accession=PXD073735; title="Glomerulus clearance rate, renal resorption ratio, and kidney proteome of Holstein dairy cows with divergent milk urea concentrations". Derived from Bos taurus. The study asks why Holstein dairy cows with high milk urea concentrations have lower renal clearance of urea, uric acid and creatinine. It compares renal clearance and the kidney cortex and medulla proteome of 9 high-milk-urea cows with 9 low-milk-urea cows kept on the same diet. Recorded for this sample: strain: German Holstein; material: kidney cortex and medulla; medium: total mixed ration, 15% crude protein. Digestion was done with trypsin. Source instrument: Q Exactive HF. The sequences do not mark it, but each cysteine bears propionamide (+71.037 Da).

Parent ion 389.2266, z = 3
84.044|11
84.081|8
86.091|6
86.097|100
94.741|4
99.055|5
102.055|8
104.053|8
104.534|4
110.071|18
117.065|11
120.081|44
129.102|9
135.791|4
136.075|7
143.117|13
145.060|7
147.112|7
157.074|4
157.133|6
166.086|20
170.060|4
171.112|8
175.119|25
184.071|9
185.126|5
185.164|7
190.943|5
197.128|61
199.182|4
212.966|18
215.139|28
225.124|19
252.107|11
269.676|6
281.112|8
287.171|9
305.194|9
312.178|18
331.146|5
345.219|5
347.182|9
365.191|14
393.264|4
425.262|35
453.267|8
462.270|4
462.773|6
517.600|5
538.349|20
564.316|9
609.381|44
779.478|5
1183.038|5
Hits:
- ELGSGLALIHR [99%]
Mods: none | Chemical formula: C51H88N16O15 | Calculated mass: 1164.6615 Da | Precursor mass error: -3.0 ppm | Backbone bonds with an ion: 7 of 10 | Taxon: Bos taurus | Observed mass: 1164.658 Da | Stretches of unproven order: E1-L2, G3-S4, G5-L6
Assigned peaks:
84.044	imm. E-18
86.097	imm. L/I
102.055	a_1
110.071	imm. H
117.065	int. GS-28
143.117	int. LG-28
145.060	int. GS
157.133	int. LA-28
171.112	int. LG
175.119	y_1
185.126	int. LA
215.139	a_2
225.124	b_2-18
269.676	y_4^2+
305.194	y_5^2+
312.178	y_2
425.262	y_3
453.267	y_9-18^2+
462.270	y_9^2+
538.349	y_4
609.381	y_5
779.478	y_7